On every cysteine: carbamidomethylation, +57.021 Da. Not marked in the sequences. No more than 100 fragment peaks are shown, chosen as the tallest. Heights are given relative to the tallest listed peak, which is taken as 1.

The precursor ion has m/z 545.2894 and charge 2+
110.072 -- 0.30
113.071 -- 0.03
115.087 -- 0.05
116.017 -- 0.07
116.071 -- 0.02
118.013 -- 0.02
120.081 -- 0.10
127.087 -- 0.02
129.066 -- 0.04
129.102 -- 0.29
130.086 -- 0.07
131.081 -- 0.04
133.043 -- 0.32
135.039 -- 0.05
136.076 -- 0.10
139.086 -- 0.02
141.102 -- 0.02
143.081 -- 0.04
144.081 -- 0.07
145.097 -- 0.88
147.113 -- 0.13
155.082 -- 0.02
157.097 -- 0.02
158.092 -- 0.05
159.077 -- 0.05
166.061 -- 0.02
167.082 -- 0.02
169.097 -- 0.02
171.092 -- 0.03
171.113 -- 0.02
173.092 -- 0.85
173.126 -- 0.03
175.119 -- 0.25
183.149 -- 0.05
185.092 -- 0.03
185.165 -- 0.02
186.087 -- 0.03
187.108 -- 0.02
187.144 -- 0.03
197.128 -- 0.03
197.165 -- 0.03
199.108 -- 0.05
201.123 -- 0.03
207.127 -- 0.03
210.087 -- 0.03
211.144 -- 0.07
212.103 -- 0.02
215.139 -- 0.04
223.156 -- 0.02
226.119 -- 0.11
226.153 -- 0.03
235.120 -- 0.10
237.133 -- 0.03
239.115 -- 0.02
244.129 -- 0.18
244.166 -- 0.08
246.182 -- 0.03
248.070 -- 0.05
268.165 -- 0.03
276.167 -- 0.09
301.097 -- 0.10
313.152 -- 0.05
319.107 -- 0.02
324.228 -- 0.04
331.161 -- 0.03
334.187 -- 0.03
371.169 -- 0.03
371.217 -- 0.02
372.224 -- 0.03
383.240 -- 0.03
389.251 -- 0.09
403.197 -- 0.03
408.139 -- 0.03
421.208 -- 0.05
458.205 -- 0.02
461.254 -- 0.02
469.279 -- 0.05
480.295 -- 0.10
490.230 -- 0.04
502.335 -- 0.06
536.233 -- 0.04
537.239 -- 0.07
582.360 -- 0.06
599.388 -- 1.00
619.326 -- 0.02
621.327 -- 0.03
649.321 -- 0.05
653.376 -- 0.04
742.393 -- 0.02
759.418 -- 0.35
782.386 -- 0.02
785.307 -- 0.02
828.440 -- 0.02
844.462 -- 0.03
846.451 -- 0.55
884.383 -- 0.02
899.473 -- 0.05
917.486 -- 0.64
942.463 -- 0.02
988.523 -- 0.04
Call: TAASCPLLTR
Reliability: very high, 99%
Mods: only the fixed ones
Error: -0.5 ppm
Backbone bonds with an ion: 9 of 9
Measured neutral mass: 1088.564 Da
Residues whose order the peaks leave open: none
Assignments: {"internal-AA-CO": 115.087, "internal-AS-CO": 131.081, "Imm-C(cam)": 133.043, "internal-AA": 143.081, "a(2)": 145.097, "b(2)-H2O": 155.082, "y(1)-NH3": 158.092, "internal-AS": 159.077, "b(2)": 173.092, "y(1)": 175.119, "internal-PL-CO": 183.149, "internal-LT-CO": 187.144, "internal-LT-H2O": 197.128, "internal-PL": 211.144, "internal-LT": 215.139, "b(3)-H2O": 226.119, "b(3)": 244.129, "internal-SC": 248.070, "y(2)": 276.167, "internal-ASC-H2O": 301.097, "b(4)-H2O": 313.152, "internal-ASC": 319.107, "internal-PLL": 324.228, "b(4)": 331.161, "y(3)-NH3": 372.224, "y(3)": 389.251, "internal-SCPL": 458.205, "y(4)": 502.335, "y(5)-NH3": 582.360, "y(5)": 599.388, "y(6)-NH3": 742.393, "y(6)": 759.418, "y(7)-H2O": 828.440, "y(7)": 846.451, "y(8)-H2O": 899.473, "y(8)": 917.486, "y(9)": 988.523}

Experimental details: The study's record names Spodoptera frugiperda and Trichoplusia ni. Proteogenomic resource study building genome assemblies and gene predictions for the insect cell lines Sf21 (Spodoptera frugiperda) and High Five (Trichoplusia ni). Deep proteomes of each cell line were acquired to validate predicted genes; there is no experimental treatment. Conditions of this sample: strain: Sf21; material: cells; extract: tryptic peptides, high pH reversed-phase prefractionated; method: MaxQuant Andromeda peak list, HCD FTMS. The protease here was trypsin. These are deconvoluted peaks, so an ion of higher charge, the precursor included, can appear at its 1+ m/z.